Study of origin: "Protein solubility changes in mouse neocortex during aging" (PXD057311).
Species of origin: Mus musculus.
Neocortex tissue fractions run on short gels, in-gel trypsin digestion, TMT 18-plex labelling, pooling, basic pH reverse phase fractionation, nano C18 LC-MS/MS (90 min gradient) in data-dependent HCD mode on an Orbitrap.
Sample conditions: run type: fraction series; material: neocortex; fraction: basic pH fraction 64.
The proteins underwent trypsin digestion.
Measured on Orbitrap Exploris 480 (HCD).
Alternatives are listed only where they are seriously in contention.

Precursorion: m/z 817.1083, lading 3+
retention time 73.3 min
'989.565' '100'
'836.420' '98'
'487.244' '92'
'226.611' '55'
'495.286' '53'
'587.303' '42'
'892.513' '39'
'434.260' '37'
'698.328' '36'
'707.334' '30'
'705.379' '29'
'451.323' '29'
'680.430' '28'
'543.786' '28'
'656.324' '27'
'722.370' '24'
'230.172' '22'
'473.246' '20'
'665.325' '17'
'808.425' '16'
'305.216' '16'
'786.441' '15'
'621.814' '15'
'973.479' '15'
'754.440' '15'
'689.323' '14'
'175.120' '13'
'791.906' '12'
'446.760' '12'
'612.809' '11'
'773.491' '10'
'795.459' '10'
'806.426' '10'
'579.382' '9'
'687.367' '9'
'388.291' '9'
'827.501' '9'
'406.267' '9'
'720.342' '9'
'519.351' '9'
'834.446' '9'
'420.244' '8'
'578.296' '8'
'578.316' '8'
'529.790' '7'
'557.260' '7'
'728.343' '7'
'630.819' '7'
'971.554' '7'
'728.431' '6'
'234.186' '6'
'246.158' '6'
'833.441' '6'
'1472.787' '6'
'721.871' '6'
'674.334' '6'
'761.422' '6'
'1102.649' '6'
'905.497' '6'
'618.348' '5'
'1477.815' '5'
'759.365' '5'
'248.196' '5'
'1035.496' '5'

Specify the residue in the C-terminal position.
It is lysine (K).

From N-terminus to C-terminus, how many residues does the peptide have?
It has 17 residues.

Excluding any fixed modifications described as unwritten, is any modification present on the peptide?
Yes. Mods: a TMTpro tag on the N-terminus and a TMTpro tag on K17.

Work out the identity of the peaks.
y6 989.565 | b5 836.420 | b6^2 487.244 | y6^2 495.286 | b8^2 587.303 | y5 892.513 | b1 434.260 | b4 705.379 | y1 451.323 | y3 680.430 | b7^2 543.786 | b10-H2O^2 665.325 | a5 808.425 | tag ion 305.216 | b9-H2O^2 621.814 | b6 973.479 | y5^2 446.760 | y4 795.459 | y2 579.382 | b4-H2O 687.367 | a1 406.267 | b8-H2O^2 578.296 | b9^2 630.819 | y6-H2O 971.554 | b11-H2O^2 721.871 | b10^2 674.334 | y7 1102.649 | b3 618.348

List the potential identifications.
[TMTpro]-EPSSMHISSSLPPDTQK[TMTpro], probability 0.99

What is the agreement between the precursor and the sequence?
The computed m/z is 817.1011; the error is therefore +8.8 ppm.

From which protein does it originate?
E3 ubiquitin-protein ligase HUWE1 (Huwe1, Q7TMY8), residues 3941 to 3957.

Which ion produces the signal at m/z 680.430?
The peak at m/z 680.430 is y3: the last 3 residues (TQK), charge 1+.